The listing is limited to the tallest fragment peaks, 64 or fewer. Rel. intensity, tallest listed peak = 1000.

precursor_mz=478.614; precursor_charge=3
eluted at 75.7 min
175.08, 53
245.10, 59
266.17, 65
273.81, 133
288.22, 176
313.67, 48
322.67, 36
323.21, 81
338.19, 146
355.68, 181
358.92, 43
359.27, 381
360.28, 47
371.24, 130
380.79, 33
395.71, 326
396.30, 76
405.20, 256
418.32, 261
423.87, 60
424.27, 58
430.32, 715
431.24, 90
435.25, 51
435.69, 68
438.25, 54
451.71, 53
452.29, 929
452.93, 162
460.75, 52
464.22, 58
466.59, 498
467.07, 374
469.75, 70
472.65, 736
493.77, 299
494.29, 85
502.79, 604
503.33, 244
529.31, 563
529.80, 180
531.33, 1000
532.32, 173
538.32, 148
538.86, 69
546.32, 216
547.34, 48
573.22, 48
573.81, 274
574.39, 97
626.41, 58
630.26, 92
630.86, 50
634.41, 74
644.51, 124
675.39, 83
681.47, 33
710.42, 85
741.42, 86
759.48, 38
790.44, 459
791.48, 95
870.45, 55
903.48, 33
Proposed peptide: [+304.2071]-LQEDLTAAIR (confidence 0.99)
Elemental formula: C56[13C]7H109N15[15N]2O20
Monoisotopic mass: 1432.8210 Da
Share of listed intensity explained: 72%
Bond coverage: 9 of 9
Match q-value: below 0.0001
Source protein: Transamidase GatB domain protein (KY5_4329, A0A291QCX2)
Taxon: Streptomyces formicae
Order not shown by the fragments: none
Ions assigned: 175.08 y1, 266.17 y5^2, 273.81 b2^2, 288.22 y2, 322.67 y6^2, 338.19 b3^2, 359.27 y3, 360.28 y3 iso1, 371.24 y7-H2O^2, 395.71 b4^2, 418.32 b1, 430.32 y4, 431.24 y4 iso1, 452.29 b5^2, 472.65 precursor-H2O^3, 493.77 b6-H2O^2, 502.79 b6^2, 529.31 b7-H2O^2 or b2-NH3, 531.33 y5, 532.32 y5 iso1, 538.32 b7^2, 546.32 b2, 547.34 b2 iso1, 573.81 b8^2, 626.41 y6-H2O, 630.26 b9^2, 644.51 y6, 675.39 b3, 741.42 y7-H2O, 759.48 y7, 790.44 b4, 791.48 b4 iso1, 870.45 y8-H2O, 903.48 b5

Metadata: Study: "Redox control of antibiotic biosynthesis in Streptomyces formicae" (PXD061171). Sample: Streptomyces formicae. Conditions of this sample: material: whole-cell biomass; medium: SFM agar; time: 5 days growth. Proteolytic enzyme: trypsin. How were the spectra acquired? On Orbitrap Eclipse, using CID. MS2 resolution: low (0.5 m/z tolerance).